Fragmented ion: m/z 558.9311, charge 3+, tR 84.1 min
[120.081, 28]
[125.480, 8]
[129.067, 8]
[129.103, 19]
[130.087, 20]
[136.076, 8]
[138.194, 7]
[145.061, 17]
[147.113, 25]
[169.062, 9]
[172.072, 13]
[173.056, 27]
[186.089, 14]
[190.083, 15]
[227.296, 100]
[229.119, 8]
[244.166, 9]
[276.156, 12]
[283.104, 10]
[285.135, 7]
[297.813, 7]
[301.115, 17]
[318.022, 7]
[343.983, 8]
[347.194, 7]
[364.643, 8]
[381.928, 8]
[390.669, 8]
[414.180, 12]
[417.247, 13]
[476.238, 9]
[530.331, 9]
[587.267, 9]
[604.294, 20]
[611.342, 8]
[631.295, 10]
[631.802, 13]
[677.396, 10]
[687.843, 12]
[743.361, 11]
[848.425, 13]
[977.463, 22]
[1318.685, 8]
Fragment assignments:
immonium F: 120.08
b2: 173.06
y1: 147.11
y8: 977.46
y1-NH3: 130.09
y5: 604.29
y1-H2O: 129.10
b3: 301.12
a2: 145.06
int. GQ: 186.09
y7: 848.43
y10^2 13C: 631.80
y11^2: 687.84
y2: 276.16
int. FHE: 414.18
y12-NH3^2: 743.36
y10^2: 631.30
b3-H2O: 283.10
y4: 476.24
y5-NH3: 587.27
int. FH: 285.14
y3: 347.19
Sequences that fit:
1. DGQLFHEMIQEAEK - very high, 99%
Precursor error: -0.3 ppm | Intensity explained: 55% | Cleavages seen: 10 of 13 | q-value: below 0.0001 | Observed mass: 1673.771 Da

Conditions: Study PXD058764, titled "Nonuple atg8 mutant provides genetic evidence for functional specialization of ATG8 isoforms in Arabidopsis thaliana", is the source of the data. Source organism: Arabidopsis thaliana. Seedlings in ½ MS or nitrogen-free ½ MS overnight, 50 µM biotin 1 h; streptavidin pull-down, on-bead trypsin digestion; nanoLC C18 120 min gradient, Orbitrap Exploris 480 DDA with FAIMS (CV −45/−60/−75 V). Experimental condition: strain: Col-0; material: seedlings, 7-day-old; extract: streptavidin pull-down of biotinylated proteins, on-bead trypsin digest. Protease for the digest: trypsin. Run on Orbitrap Exploris 480, fragmented with HCD.